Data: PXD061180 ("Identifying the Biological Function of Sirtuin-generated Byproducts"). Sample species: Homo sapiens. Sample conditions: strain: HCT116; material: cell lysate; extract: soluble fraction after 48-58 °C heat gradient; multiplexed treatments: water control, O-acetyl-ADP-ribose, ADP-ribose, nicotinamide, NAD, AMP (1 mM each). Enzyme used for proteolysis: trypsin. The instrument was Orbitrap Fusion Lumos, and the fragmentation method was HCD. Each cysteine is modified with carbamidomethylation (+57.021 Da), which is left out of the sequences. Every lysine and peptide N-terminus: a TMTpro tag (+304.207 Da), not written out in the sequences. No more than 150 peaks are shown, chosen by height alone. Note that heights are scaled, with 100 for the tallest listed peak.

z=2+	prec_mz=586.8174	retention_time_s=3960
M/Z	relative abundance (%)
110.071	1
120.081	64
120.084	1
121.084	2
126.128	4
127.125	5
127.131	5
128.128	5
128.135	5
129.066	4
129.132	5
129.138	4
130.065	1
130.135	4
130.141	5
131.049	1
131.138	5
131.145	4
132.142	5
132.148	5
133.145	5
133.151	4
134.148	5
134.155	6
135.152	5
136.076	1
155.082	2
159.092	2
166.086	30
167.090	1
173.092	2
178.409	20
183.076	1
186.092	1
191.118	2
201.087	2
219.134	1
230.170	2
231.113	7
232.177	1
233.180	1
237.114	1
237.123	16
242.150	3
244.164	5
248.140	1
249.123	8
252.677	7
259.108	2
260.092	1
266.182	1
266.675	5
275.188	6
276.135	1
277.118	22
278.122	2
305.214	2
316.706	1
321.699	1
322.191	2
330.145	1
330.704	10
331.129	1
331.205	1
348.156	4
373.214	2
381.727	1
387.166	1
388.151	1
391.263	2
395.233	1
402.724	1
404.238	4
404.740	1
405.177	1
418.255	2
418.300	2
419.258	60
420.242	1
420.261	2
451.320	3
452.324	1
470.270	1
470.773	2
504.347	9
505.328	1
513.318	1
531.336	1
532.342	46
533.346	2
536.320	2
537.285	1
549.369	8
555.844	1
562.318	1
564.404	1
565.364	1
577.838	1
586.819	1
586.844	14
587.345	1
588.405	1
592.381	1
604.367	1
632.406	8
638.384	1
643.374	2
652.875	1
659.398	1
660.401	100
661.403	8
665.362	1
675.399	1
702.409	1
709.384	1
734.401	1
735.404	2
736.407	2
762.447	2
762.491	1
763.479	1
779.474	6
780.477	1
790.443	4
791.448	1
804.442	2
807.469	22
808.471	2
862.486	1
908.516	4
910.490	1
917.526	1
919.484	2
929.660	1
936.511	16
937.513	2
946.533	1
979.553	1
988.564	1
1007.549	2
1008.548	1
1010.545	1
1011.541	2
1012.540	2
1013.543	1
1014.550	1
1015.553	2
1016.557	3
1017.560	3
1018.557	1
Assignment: NIQFEAF (0.99)
Modifications: only the fixed ones; Monoisotopic mass: 1171.6198 Da; Precursor mass error: +0.4 ppm; Matched intensity: 76%; Backbone bonds with an ion: 6 of 6; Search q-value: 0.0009; Observed mass: 1171.620 Da; Termini: one end was not made by the enzyme; Order taken from the database: none
Fragment assignments: 120.081 imm(F); 121.084 imm(F) isotope; 126.128 reporter; 127.125 reporter; 127.131 reporter; 128.128 reporter; 128.135 reporter; 129.132 reporter; 129.138 reporter; 130.135 reporter; 130.141 reporter; 131.138 reporter; 131.145 reporter; 132.142 reporter; 132.148 reporter; 133.145 reporter; 133.151 reporter; 134.148 reporter; 134.155 reporter; 135.152 reporter; 166.086 y1; 167.090 y1 isotope; 173.092 int EA-CO; 183.076 int EA-H2O; 201.087 int EA; 237.123 y2; 242.150 int IQ; 248.140 int QF-CO; 249.123 int FE-CO; 259.108 int FE-H2O; 276.135 int QF; 277.118 int FE; 278.122 int FE isotope; 305.214 intact tag; 348.156 y3-H2O; 387.166 int QFE-H2O; 391.263 a1; 405.177 int QFE; 419.258 b1; 420.261 b1 isotope; 504.347 a2; 532.342 b2; 533.346 b2 isotope; 586.819 p++; 632.406 a3; 643.374 b3-NH3; 660.401 b3; 661.403 b3 isotope; 779.474 a4; 780.477 a4 isotope; 790.443 b4-NH3; 791.448 b4-NH3 isotope; 807.469 b4; 808.471 b4 isotope; 908.516 a5; 919.484 b5-NH3; 936.511 b5; 937.513 b5 isotope; 979.553 a6; 1007.549 b6; 1008.548 b6 isotope